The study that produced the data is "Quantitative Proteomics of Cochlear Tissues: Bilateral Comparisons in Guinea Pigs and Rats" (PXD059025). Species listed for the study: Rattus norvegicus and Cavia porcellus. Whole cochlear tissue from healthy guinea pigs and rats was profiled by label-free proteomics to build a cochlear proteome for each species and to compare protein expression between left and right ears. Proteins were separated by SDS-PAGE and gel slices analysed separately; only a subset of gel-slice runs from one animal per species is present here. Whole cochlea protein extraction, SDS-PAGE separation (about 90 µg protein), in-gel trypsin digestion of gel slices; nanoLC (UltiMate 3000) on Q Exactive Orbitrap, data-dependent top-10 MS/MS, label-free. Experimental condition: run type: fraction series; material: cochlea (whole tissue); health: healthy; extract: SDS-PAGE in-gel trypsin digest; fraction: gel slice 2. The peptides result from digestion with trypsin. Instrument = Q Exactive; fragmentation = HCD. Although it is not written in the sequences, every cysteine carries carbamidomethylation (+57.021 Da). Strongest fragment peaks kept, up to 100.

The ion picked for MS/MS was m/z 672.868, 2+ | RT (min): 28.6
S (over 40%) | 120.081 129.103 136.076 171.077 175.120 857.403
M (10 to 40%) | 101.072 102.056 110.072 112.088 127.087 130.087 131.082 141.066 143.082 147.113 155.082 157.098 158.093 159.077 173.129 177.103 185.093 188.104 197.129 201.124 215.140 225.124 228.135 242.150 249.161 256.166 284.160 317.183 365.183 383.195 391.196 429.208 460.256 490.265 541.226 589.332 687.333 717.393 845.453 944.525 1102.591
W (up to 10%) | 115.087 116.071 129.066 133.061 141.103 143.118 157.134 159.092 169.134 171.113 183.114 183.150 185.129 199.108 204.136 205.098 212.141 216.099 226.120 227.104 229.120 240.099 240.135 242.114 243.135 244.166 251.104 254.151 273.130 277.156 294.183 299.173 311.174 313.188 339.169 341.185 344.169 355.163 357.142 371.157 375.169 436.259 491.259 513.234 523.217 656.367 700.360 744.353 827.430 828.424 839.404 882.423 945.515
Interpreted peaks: Imm-Q 101.072, a1 102.056, Imm-R-17 112.088, y1-17 158.093, y1 175.120, a2 215.140, b2-18 225.124, b2 243.135, b4-18 383.195, y3 391.196, y4 490.265, y5 589.332, y6-17 700.360, y6 717.393, y7-17 828.424, y7 845.453, y8 944.525, y10 1102.591
Peptide: ELGTVQQVVSER (0.99)
PTMs: none; Monoisotopic mass: 1343.7045 Da; Backbone bonds with an ion: 8 of 11; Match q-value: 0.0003; From protein: Collagen type VI alpha 3 chain (COL6A3, A0A286XZP1); Observed mass: 1343.721 Da; Order taken from the database: E1-L2, G3-T4, S10-E11